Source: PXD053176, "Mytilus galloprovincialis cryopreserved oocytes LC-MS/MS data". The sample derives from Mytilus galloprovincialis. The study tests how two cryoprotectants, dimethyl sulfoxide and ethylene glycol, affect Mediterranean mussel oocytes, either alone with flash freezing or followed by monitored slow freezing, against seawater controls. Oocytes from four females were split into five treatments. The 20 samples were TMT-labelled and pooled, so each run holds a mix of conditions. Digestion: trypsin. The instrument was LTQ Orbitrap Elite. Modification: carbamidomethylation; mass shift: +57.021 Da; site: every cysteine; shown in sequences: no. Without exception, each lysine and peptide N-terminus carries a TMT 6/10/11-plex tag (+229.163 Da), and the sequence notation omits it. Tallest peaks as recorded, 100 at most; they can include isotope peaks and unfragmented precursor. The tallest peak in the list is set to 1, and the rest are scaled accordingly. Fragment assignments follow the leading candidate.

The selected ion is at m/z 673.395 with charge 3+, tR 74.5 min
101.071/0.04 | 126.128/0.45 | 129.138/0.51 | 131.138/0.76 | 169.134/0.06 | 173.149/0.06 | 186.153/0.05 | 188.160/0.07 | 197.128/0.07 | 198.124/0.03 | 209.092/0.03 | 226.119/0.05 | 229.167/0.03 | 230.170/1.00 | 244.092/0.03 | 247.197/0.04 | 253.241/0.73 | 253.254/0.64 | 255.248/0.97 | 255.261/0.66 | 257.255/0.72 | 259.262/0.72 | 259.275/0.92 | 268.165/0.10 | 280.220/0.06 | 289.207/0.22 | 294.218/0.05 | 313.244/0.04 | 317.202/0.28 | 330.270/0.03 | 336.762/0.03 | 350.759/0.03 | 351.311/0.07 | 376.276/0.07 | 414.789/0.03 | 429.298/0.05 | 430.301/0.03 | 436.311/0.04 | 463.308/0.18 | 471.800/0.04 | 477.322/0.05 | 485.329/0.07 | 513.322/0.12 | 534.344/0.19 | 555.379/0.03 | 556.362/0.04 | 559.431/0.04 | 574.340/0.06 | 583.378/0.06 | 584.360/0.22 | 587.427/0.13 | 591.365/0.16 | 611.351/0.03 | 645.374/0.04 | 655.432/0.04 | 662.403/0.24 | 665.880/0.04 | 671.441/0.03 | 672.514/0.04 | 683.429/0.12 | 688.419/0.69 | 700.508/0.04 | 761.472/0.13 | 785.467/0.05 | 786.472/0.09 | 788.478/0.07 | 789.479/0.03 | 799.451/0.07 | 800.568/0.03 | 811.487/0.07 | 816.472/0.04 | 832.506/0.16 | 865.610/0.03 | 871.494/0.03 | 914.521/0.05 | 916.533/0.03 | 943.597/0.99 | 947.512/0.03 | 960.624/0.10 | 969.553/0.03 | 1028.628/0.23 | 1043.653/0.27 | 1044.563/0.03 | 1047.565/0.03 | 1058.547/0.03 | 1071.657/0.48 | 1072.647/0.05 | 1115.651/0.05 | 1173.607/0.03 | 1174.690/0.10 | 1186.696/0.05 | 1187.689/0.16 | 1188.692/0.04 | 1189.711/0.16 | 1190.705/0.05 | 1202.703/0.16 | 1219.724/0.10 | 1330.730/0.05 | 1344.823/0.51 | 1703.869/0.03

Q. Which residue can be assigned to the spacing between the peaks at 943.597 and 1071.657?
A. It works out to 128.060, which fits glutamine (Q) (residue mass 128.059).

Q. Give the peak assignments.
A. y2 (463.31), y3 (591.37), y4 (688.42), y5 (816.47), y6 (947.51), b1 (587.43), b1^2+ (294.22), b2 (700.51), b2^2+ (350.76), b3^2+ (414.79), b4 (943.60), b5 (1071.66), b6 (1202.70), b7^2+ (665.88), y3-NH3 (574.34), y5-NH3 (799.45), y7-NH3 (1058.55), a1 (559.43), a3 (800.57), a5 (1043.65), int PQK (583.38), imm(Q) (101.07), tag ion (230.17), tag reporter (126.13), tag reporter (129.14), tag reporter (131.14)

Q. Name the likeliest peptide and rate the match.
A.
- KIQDQMQPQKS (confidence 99%)
Likely also present: SPVAVQGTK (2+), giving y1 (376.28), y2 (477.32), b3 (513.32), y3 (534.34), b4 (584.36), y4 (662.40), b5 (683.43), y5 (761.47), b6 (811.49), y6 (832.51), b8 (969.55), y8 (1028.63)